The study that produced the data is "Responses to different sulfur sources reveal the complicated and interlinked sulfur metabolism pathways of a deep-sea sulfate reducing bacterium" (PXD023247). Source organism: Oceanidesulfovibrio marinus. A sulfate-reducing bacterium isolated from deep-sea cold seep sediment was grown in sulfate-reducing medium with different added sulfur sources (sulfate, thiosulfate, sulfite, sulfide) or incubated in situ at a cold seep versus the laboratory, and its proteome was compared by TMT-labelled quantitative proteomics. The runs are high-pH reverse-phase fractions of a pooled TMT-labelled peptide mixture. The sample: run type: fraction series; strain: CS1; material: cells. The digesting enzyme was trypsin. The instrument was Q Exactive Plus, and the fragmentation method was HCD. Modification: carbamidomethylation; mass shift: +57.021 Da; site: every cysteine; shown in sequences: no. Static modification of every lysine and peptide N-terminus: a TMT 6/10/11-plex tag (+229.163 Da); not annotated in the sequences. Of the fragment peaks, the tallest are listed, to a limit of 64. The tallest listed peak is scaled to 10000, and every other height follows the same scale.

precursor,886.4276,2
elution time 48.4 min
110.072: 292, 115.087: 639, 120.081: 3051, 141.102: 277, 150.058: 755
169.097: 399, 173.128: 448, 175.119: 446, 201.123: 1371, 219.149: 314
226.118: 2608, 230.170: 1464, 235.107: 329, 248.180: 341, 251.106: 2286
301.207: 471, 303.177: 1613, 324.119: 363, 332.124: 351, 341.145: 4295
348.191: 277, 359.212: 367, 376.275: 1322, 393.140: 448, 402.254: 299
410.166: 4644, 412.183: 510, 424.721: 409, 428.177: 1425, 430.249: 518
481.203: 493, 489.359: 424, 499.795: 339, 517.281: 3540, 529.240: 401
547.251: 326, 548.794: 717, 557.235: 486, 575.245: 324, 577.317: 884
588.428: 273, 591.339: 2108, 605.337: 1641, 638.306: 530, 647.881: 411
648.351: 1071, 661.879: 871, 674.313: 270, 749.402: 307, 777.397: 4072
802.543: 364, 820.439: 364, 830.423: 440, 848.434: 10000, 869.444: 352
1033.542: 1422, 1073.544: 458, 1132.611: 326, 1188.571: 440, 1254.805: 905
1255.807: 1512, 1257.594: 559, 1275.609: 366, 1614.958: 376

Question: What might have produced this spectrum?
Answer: EAFAEAPQDSFVTM (0.99)

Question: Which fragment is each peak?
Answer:
* 848.434 = b6
* 341.145 = int. PQD
* 777.397 = b5
* 120.081 = Imm-F
* 251.106 = y2
* 230.170 = intact tag
* 428.177 = int. PQDS
* 648.351 = b4
* 577.317 = b3
* 150.058 = y1
* 1257.594 = b10-H2O
* 430.249 = b2
* 412.183 = int. APQD
* 1073.544 = b8
* 830.423 = b6-H2O
* 1188.571 = b9
* 359.212 = b1
* 1275.609 = b10
* 820.439 = a6
* 575.245 = int. PQDSF
* 749.402 = a5
* 402.254 = a2
* 348.191 = int. FVT
* 674.313 = int. PQDSFV

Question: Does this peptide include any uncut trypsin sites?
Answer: Zero missed sites.

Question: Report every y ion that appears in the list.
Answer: y1 and y2.

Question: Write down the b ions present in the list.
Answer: b1, b2, b3, b4, b5, b6, b8, b9 and b10.

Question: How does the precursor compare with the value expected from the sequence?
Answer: theoretical_mz=886.4241; error=+3.9 ppm.